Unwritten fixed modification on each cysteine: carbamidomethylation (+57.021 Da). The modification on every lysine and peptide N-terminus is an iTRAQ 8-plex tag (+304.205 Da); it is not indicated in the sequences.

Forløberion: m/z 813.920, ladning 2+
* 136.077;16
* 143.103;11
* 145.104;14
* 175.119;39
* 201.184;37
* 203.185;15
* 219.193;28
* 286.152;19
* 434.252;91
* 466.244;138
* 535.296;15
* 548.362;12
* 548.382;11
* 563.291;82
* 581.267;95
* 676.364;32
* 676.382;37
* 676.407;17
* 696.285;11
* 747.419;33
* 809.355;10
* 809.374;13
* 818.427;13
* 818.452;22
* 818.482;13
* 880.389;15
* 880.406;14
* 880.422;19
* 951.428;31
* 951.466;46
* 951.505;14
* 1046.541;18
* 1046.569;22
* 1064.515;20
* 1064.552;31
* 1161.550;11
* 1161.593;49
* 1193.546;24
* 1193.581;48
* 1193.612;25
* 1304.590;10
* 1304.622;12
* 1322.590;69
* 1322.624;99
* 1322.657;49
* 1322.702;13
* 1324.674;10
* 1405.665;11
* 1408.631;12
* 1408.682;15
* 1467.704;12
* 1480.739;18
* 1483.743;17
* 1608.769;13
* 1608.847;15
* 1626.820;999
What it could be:
#1 EEIAALDDYQR (0.99)
Modified residues: only the fixed ones | Bond coverage: 10 of 10 | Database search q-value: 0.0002 | Neutral mass: 1625.825 Da | Order taken from the database: none
Explained peaks: {"136.077": "immonium Y", "175.119": "y1", "286.152": "y2-NH3", "434.252": "b1", "466.244": "y3", "535.296": "a2", "563.291": "b2", "581.267": "y4", "676.382": "b3", "696.285": "y5", "747.419": "b4", "809.374": "y6", "818.452": "b5", "880.422": "y7", "951.466": "y8", "1046.541": "y9-H2O", "1046.569": "b7", "1064.552": "y9", "1161.593": "b8", "1193.581": "y10", "1324.674": "b9", "1626.820": "prec"}

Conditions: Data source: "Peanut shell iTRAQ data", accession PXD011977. Material from Arachis hypogaea was analysed. Conditions of this sample: run type: fraction series; material: shell; extract: high-pH reversed-phase peptide fraction; itraq channels: mixed treatment conditions. Proteins were proteolysed with trypsin. Recorded on TripleTOF 5600.